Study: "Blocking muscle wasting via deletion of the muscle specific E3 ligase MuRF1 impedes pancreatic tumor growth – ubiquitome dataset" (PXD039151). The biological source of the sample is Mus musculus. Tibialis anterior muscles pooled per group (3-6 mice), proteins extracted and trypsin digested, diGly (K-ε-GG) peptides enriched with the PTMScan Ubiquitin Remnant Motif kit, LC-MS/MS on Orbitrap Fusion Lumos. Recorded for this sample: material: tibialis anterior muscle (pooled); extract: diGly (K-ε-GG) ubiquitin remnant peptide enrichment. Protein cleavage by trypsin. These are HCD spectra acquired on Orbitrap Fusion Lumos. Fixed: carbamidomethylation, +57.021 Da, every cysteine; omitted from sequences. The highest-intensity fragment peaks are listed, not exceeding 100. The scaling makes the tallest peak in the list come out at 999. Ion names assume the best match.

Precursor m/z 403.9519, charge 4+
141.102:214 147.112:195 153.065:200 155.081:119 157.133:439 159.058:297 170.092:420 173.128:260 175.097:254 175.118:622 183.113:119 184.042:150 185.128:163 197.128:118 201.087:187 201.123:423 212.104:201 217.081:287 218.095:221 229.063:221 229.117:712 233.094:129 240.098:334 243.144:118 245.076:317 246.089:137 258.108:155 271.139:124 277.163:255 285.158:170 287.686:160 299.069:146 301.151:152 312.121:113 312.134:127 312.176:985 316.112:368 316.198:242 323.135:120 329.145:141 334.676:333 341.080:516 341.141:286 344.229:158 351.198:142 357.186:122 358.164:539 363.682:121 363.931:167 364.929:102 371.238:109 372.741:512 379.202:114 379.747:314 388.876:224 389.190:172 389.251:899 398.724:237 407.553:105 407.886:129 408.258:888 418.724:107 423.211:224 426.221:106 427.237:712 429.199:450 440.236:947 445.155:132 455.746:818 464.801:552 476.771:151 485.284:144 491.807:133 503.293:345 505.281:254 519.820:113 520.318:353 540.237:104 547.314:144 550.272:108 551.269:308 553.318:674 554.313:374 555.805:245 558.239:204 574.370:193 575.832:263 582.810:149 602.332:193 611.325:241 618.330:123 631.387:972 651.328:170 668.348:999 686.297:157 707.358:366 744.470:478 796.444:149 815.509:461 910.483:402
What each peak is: 175.12 (y1), 312.18 (y2), 440.24 (y3), 553.32 (y4), 277.16 (y4^2+), 668.35 (y5), 334.68 (y5^2+), 910.48 (y6), 455.75 (y6^2+), 505.28 (y7^2+), 555.81 (y8^2+), 246.09 (b2), 423.21 (y3-NH3), 212.10 (y3-NH3^2+), 651.33 (y5-NH3), 611.33 (y9-NH3^2+), 229.06 (b2-NH3), 218.10 (a2)
Assignment: NMEQTVK[+114.0429]DLQHR
Conf.: 0.99
Could also be: none close
Mods: a diglycine remnant of ubiquitin on K7; Chemical formula: C65H109N23O23S; Precursor mass error: -0.2 ppm; Neutral mass: 1611.778 Da; Order not fixed by the main ion series: N1-M2, E3-Q4